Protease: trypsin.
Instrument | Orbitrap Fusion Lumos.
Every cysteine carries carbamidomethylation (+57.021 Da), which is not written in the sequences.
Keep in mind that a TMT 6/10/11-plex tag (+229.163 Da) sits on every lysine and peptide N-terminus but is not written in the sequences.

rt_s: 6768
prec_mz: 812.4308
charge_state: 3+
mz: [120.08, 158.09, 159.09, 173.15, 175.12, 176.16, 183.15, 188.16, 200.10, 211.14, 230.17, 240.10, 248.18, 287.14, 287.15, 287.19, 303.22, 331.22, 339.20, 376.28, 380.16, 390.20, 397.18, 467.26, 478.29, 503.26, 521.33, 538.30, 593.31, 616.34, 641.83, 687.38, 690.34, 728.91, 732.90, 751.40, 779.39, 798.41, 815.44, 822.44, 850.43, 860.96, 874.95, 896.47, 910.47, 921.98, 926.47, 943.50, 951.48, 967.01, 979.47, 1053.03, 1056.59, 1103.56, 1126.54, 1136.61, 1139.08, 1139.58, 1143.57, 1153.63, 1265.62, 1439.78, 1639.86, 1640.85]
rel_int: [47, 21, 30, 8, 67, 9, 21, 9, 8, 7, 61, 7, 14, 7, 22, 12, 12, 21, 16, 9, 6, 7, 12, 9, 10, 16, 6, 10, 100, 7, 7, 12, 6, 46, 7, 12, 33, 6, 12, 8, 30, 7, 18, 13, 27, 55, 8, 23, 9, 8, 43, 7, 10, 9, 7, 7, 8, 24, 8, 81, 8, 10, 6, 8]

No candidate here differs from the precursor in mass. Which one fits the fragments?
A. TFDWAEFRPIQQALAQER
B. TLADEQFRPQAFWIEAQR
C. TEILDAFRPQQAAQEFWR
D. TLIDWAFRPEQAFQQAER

Select A (TFDWAEFRPIQQALAQER). In terms of matched b and y ions, the counts are 22 for A, 7 for B, 3 for C and 5 for D.

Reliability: near certain, 99%
What each peak is:
imm. F	120.08
y1-NH3	158.09
imm. W	159.09
y1	175.12
int PI-CO	183.15
int QA	200.10
int PI	211.14
cleaved tag	230.17
y2-NH3	287.14
a1	303.22
b1	331.22
int PIQ	339.20
int PIQQ	467.26
b2	478.29
y4	503.26
int PIQQA	538.30
b3	593.31
y5	616.34
b8^2+	641.83
y6	687.38
y12^2+	728.91
a4	751.40
b4	779.39
y7-NH3	798.41
y7	815.44
a5	822.44
b5	850.43
b12^2+	874.95
b13^2+	910.47
y15^2+	921.98
y8-NH3	926.47
y8	943.50
a6	951.48
b14^2+	967.01
b6	979.47
y17^2+	1053.03
y9	1056.59
b7	1126.54
y10-NH3	1136.61
y10	1153.63
b8-NH3	1265.62
y12-NH3	1439.78
y14-NH3	1639.86
y14-NH3 13C	1640.85